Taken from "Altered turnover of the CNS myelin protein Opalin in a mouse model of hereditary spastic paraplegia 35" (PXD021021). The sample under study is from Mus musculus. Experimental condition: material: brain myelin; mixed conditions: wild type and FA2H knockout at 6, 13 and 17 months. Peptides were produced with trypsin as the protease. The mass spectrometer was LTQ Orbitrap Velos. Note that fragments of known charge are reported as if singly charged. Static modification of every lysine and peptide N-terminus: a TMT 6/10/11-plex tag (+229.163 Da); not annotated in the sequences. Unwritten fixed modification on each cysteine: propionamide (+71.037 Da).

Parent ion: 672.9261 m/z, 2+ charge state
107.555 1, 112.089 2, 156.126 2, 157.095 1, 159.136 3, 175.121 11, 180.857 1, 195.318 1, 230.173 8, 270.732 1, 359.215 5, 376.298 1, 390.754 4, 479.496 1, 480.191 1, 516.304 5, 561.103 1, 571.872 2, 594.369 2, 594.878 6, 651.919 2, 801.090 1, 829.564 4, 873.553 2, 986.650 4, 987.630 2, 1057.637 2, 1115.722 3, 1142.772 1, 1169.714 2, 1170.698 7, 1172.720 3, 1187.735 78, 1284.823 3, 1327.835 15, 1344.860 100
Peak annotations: y1 at 175.12, y4 at 516.30, y5 at 873.55, y6 at 986.65, b1 at 359.22, b3 at 829.56, b5 at 1057.64, prec at 1344.86, imm R-NH3 at 112.09, whole tag at 230.17
Top hit: ELKPMLR, strong
Mods: only the fixed ones
Elemental formula: C55[13C]8H111N13[15N]2O14S
Calculated monoisotopic mass: 1343.8365 Da
Share of listed intensity explained: 49%
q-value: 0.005
Protein: Choline transporter-like protein 1 (Slc44a1, Q6X893)
Location: 645-651
Protein's organism: Mus musculus
Order taken from the database: P4-M5